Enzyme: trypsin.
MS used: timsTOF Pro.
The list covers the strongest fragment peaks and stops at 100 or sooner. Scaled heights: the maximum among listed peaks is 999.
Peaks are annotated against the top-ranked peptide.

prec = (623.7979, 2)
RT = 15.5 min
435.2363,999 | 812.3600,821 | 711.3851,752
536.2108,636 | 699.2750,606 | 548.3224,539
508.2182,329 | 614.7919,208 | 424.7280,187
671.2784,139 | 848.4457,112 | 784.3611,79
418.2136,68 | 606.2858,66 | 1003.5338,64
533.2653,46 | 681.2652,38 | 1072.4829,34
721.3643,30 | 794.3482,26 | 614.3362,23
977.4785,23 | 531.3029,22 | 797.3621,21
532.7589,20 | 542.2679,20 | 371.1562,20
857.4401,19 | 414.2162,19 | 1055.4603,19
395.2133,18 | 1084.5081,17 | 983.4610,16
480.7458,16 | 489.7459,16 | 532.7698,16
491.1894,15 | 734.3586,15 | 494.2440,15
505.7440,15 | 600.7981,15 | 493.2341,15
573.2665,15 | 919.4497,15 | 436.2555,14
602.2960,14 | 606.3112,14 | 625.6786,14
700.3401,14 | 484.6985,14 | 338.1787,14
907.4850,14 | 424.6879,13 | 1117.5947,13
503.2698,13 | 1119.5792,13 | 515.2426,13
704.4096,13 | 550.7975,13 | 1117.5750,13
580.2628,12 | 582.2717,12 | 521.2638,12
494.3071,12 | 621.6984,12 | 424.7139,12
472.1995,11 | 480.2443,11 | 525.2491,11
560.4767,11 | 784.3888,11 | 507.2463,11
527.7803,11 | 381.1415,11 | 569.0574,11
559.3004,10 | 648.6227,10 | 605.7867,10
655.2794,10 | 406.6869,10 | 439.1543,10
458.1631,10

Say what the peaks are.
y2 = 338.1787, y3 = 435.2363, y4 = 548.3224, y5 = 711.3851, y6 = 848.4457, y6²⁺ = 424.7280, y7 = 977.4785, y8²⁺ = 532.7589, b5 = 536.2108, b6 = 699.2750, b7 = 812.3600, b7²⁺ = 406.6869, b9 = 1072.4829, y3-NH3 = 418.2136, y4-NH3 = 531.3029, y7-H2O²⁺ = 480.2443, b4-H2O = 381.1415, b6-H2O = 681.2652, b7-H2O = 794.3482, b9-NH3 = 1055.4603, a5 = 508.2182, a6 = 671.2784, a7 = 784.3611, parent-H2O²⁺ = 614.7919, internal HYI = 414.2162

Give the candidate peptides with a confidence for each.
(pyro)-QASEHYIPYR, 99%

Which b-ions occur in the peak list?
b5, b6, b7 and b9.

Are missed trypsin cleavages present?
No site was missed.

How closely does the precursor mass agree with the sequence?
Theoretical m/z = 623.7962, thus error = +2.7 ppm.